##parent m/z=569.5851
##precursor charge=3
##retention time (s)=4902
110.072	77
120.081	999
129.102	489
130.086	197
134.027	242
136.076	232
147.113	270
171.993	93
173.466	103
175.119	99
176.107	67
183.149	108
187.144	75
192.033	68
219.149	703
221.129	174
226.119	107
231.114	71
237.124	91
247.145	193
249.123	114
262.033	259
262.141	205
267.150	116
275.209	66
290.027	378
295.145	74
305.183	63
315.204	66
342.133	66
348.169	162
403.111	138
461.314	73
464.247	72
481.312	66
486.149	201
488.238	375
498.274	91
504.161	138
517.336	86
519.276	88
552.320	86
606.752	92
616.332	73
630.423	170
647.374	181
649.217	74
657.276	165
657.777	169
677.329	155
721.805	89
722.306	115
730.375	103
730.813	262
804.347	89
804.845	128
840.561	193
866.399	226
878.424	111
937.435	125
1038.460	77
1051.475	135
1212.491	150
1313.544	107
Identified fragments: none
Candidate peptides: no peptide assigned
Measured neutral mass: 1705.733 Da

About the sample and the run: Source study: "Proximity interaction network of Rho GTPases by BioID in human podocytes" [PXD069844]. Material from Homo sapiens was analysed. Sample details: material: immortalized podocytes, streptavidin pulldown; treatment: BioID bait Rac1; genotype: nucleotide-free mutant. Digestion of the proteins employed trypsin. Acquisition instrument: Orbitrap Fusion.